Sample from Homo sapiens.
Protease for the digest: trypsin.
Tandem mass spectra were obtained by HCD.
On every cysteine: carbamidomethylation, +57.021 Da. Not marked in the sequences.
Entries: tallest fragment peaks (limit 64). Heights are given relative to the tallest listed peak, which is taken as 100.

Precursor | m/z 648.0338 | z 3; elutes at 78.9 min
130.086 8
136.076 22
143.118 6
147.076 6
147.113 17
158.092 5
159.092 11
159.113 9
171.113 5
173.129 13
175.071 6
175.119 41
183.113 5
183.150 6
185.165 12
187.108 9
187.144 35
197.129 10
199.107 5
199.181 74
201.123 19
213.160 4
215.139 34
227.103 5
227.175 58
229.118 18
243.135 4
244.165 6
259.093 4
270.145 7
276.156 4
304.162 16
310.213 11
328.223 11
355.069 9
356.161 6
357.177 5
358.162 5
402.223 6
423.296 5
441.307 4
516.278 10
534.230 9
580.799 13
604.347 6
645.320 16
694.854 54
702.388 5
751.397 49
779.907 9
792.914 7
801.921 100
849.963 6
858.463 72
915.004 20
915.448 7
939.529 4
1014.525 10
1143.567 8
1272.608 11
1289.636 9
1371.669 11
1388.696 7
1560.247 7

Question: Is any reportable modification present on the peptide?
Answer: Yes, it carries deamidation on Q14.

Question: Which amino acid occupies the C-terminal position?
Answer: R (arginine).

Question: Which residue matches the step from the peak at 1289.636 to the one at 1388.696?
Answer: The gap amounts to 99.060; the matching residue is valine (V) at residue mass 99.068.

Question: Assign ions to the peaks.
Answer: 175.119 = y1 | 304.162 = y2 | 702.388 = y5 | 402.223 = y6(2+) | 516.278 = y8(2+) | 580.799 = y9(2+) | 1289.636 = y10 | 645.320 = y10(2+) | 1388.696 = y11 | 694.854 = y11(2+) | 751.397 = y12(2+) | 801.921 = y13(2+) | 858.463 = y14(2+) | 915.004 = y15(2+) | 227.175 = b2 | 441.307 = b4 | 158.092 = y1-17 | 915.448 = y7-17 | 1014.525 = y8-17 | 1143.567 = y9-17 | 1272.608 = y10-17 | 1371.669 = y11-17 | 792.914 = y13-18(2+) | 423.296 = b4-18 | 199.181 = a2 | 185.165 = int(IV-28) | 187.144 = int(IT-28) | 197.129 = int(IT-18) | 201.123 = int(VE-28) | 213.160 = int(IV) | 215.139 = int(IT) | 229.118 = int(VE) | 259.093 = int(EE) | 310.213 = int(LIT-18) | 328.223 = int(LIT) | 358.162 = int(VEE)

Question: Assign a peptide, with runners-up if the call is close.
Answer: ILITIVEEVETLRQ(deam)ER
Est. probability: 0.99

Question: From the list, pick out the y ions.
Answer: y1, y2, y5, y6, y8, y9, y10, y11, y12, y13, y14 and y15.